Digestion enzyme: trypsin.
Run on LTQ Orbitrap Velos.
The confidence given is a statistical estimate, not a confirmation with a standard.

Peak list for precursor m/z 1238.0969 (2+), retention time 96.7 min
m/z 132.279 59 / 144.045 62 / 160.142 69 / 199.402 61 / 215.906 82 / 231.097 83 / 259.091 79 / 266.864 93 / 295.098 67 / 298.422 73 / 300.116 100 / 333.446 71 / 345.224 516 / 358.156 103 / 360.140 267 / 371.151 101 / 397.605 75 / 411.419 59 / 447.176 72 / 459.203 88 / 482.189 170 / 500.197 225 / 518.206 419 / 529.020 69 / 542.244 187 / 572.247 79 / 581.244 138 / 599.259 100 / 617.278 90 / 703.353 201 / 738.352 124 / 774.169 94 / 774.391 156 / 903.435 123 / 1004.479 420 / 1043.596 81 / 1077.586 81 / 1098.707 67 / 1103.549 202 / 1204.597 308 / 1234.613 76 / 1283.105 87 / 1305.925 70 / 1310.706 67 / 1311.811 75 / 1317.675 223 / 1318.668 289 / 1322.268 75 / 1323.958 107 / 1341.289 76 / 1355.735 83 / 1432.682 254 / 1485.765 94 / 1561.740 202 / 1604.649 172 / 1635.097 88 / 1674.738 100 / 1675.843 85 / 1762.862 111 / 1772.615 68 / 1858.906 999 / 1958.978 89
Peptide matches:
#1 ASTEEVPSLEN[Deamidated]LTVTEAGWDGLR [98%]
Elemental formula: C106H167N27O41
Share of listed intensity explained: 60%
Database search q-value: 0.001
Precursor neutral mass: 2474.179 Da
Fragment assignments: 231.097 int TE, 259.091 int EE, 345.224 y3, 360.140 int TEE, 371.151 b4-18, 500.197 b5-18, 518.206 b5, 542.244 int PSLEN[Deamidated], 599.259 b6-18, 617.278 b6, 703.353 y6, 774.391 y7, 903.435 y8, 1004.479 y9, 1103.549 y10, 1204.597 y11, 1317.675 y12, 1318.668 y12 13C, 1432.682 y13, 1561.740 y14, 1858.906 y17